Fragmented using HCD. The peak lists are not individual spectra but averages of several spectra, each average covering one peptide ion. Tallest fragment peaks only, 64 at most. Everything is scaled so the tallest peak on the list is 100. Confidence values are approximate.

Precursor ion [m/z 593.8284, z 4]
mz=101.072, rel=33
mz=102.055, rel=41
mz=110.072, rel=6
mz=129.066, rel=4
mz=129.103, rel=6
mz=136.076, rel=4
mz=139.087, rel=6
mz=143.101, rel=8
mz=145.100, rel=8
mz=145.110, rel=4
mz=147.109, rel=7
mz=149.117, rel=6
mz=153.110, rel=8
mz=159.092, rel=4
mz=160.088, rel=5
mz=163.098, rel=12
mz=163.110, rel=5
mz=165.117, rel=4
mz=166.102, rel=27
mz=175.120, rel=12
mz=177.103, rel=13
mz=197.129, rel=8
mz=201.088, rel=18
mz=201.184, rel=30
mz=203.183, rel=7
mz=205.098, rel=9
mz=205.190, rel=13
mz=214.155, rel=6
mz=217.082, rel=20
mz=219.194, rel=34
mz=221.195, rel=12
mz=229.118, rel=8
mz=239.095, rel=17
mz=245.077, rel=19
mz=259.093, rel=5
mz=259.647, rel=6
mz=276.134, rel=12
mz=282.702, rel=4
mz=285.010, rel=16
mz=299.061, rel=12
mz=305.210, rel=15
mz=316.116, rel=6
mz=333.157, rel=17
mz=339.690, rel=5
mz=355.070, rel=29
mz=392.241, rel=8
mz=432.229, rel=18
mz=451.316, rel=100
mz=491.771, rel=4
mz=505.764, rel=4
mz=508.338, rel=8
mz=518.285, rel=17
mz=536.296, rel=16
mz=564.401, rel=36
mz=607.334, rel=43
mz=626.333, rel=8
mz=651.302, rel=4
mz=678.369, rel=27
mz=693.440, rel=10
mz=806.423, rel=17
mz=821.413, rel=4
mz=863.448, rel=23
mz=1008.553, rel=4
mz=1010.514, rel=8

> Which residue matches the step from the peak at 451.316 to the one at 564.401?
The step is 113.085; leucine or isoleucine (L/I) has residue mass 113.084 and matches it.

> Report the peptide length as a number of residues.
It contains 17 residues.

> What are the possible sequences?
(+304.21)-SGSAAQGFQLLDEAELK(+304.21)
P(correct): 99%

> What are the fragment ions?
y(1) at 451.316, b(4) at 607.334, imm. E at 102.055, y(2) at 564.401, imm. Q at 101.072, b(5) at 678.369, b(7) at 863.448, int(QGF) at 333.157, b(3)-18 at 518.285, b(6) at 806.423, b(3) at 536.296, whole tag at 305.210, y(3) at 693.440, b(8) at 1010.514, b(1) at 392.241, int(DEA) at 316.116, y(6) at 1008.553, y(2)^2 at 282.702

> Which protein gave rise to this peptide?
Recombination-associated protein RdgC (rdgC, P36767), residues 182 to 198.

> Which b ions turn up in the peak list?
b1, b3, b4, b5, b6, b7 and b8.